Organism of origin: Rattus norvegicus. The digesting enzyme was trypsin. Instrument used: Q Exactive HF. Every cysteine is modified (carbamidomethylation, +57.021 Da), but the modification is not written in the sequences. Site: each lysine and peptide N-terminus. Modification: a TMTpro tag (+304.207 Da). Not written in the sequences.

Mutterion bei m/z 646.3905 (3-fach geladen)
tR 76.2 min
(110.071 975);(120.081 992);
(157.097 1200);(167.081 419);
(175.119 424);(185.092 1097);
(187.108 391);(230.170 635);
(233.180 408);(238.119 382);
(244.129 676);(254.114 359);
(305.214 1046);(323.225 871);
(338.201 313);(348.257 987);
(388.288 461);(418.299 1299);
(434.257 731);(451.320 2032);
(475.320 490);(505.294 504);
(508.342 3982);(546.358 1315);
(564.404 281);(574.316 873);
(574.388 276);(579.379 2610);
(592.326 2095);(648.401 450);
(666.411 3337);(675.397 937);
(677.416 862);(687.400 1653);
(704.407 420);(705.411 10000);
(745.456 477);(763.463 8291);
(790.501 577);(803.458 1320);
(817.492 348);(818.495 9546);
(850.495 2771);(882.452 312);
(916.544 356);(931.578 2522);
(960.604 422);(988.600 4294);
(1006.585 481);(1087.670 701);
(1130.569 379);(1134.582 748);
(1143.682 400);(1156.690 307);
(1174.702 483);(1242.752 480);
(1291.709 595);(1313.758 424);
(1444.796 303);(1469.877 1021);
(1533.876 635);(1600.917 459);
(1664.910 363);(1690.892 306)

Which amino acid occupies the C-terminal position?
Lysine (K).

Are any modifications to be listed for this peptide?
None to report.

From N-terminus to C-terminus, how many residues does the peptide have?
Residues: 14.

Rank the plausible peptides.
  EASLILGVSPSAGK: 99%

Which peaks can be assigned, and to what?
GV internal 157.097
SP-H2O internal 167.081
SP internal 185.092
VS internal 187.108
GVS internal 244.129
tag ion 305.214
b1+ 434.257
y1+ 451.320
b2+ 505.294
y2+ 508.342
b3-H2O+ 574.316
y3+ 579.379
b3+ 592.326
y4-H2O+ 648.401
y4+ 666.411
a4+ 677.416
b4-H2O+ 687.400
b4+ 705.411
y5-H2O+ 745.456
y5+ 763.463
a5+ 790.501
b5+ 818.495
y6+ 850.495
b6+ 931.578
a7+ 960.604
b7+ 988.600
y8+ 1006.585
b8+ 1087.670
b9-H2O+ 1156.690
b9+ 1174.702

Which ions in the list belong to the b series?
b1, b2, b3, b4, b5, b6, b7, b8 and b9.

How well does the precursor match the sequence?
Error +0.3 ppm vs. calculated m/z 646.3903.